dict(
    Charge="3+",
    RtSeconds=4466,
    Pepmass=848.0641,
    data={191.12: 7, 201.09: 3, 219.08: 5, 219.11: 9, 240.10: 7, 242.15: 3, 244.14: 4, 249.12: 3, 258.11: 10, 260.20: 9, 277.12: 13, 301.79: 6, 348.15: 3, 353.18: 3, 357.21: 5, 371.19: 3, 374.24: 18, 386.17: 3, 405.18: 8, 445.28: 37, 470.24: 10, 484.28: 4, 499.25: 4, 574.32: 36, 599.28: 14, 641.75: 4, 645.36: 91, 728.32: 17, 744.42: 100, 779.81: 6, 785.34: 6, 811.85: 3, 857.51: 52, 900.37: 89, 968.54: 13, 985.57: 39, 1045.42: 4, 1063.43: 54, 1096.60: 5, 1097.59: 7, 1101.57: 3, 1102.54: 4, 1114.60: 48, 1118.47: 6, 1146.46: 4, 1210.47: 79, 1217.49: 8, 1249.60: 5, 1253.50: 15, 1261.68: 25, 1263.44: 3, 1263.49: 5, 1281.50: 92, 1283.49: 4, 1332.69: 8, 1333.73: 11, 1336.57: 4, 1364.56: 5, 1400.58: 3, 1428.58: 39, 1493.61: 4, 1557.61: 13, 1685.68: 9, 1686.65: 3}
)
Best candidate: RSPEEEGDYM(ox)AFEQLVAEANLK (0.99)
Chemical formula: C109H168N28O40S
Mass error: +0.4 ppm
Source protein: J domain-containing protein (SMACR_07415, A0A8S8ZLT3)
Precursor neutral mass: 2541.170 Da
Order not fixed by the main ion series: R1-S2, P3-E4, L21-K22
Ion assignments:
- y7+, 744.42
- b11+, 1281.50
- y6+, 645.36
- b8+, 900.37
- b10+, 1210.47
- b9+, 1063.43
- y8+, 857.51
- y10+, 1114.60
- y9+, 985.57
- b12+, 1428.58
- y4+, 445.28
- y5+, 574.32
- y11+, 1261.68
- y3+, 374.24
- b6+, 728.32
- b5+, 599.28
- int FE, 277.12
- y9-NH3+, 968.54
- b13+, 1557.61
- int EQ, 258.11
- b4+, 470.24
- b14+, 1685.68
- int AF, 219.11
- y2+, 260.20
- int FEQ, 405.18
- int AF-CO, 191.12
- y10-NH3+, 1097.59
- int EQ-H2O, 240.10
- b7+, 785.34
- y10-H2O+, 1096.60
- b11-H2O+, 1263.49
- y3-NH3+, 357.21
- int M(ox)A, 219.08
- b2+, 244.14
- b13-CH4SO+, 1493.61
- b9-H2O+, 1045.42
- y9-H2O++, 484.28
- int EQL, 371.19
- int AE, 201.09
- int QL, 242.15
- int AFE, 348.15
- int EQL-H2O, 353.18
- a12+, 1400.58
- int FE-CO, 249.12
- int AEAN, 386.17

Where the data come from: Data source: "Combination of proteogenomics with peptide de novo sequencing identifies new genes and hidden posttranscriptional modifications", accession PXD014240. The sample originates from Sordaria macrospora. Experimental condition: strain: R19027 (wild type); genotype: wild type; genome: PRJNA391581; material: mycelium; time: 7 days; medium: BMM liquid medium; method: trypsin digestion, pH 8. Digested with trypsin.